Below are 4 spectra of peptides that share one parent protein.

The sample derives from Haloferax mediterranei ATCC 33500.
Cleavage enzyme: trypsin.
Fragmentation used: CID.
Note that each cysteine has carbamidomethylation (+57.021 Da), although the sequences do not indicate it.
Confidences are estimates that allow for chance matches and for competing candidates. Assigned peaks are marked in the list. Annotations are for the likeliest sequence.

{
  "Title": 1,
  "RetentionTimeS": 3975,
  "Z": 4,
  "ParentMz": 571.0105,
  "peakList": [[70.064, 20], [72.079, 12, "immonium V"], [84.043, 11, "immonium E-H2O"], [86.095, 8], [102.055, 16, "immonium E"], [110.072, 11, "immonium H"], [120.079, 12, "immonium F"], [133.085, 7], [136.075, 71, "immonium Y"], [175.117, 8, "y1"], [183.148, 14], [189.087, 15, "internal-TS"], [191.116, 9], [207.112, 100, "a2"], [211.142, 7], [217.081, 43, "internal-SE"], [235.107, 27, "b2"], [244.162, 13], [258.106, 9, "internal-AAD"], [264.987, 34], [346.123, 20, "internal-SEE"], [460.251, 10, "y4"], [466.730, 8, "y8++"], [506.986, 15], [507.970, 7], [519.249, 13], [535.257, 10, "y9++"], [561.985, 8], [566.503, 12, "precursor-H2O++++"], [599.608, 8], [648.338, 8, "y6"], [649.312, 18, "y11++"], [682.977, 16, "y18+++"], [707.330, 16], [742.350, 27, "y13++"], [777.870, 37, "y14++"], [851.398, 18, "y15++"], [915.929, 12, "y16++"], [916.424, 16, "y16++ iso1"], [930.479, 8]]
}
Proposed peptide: AYSEEFAADVEHFHTSVADR (99%)

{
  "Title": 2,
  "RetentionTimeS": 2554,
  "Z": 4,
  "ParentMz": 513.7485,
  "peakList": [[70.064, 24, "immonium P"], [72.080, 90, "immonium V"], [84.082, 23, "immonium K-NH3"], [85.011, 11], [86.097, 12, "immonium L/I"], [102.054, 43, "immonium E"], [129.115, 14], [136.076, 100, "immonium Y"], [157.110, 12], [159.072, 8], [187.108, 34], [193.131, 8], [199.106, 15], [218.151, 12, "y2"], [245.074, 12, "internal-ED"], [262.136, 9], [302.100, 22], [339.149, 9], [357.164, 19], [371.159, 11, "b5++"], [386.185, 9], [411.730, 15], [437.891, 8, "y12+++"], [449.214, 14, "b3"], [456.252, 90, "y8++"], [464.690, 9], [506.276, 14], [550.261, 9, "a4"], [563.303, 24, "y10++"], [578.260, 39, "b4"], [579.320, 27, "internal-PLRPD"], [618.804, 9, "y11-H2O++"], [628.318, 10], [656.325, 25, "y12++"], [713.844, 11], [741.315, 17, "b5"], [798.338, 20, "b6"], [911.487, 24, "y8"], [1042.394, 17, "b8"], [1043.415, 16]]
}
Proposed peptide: YREEYGEDVPLRPDDKA (99%)

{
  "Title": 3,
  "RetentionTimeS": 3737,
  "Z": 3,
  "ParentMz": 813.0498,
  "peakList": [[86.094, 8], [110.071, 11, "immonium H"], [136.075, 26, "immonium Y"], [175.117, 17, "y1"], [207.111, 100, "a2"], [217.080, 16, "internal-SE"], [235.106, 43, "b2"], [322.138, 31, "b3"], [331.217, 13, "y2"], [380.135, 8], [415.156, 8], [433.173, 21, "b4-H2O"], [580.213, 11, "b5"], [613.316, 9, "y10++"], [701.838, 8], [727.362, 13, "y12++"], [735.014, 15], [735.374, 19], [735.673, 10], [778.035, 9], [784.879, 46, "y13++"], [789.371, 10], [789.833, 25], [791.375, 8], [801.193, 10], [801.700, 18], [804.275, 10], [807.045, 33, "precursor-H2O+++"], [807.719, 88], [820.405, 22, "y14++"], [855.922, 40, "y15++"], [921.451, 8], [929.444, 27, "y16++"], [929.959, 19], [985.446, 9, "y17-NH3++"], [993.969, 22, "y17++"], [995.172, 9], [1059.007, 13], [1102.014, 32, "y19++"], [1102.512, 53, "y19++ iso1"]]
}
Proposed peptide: AYSEEFAADVEHFHTSVADRR (99%)

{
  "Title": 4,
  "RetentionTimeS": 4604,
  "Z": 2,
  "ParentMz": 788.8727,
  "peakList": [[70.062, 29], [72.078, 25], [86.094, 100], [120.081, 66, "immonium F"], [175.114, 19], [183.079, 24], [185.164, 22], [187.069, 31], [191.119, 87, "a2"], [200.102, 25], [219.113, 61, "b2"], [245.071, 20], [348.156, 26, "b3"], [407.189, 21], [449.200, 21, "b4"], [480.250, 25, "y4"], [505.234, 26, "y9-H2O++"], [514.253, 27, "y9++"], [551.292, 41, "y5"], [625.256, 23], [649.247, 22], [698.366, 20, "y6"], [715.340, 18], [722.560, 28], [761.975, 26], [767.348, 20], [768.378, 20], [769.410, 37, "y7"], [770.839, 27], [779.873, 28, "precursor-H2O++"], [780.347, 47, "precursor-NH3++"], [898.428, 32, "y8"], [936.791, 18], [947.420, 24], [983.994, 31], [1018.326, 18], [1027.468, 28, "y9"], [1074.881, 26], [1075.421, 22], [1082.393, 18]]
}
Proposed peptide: AFETTEEAFASFAR (99%)

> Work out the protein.
Gas vesicle protein C (gvpC, Q02228).

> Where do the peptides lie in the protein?
AYSEEFAADVEHFHTSVADR (64-83), AYSEEFAADVEHFHTSVADRR (64-84), AFETTEEAFASFAR (227-240), YREEYGEDVPLRPDDKA (365-381).

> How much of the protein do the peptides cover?
52 of 381 amino acid residues (14%).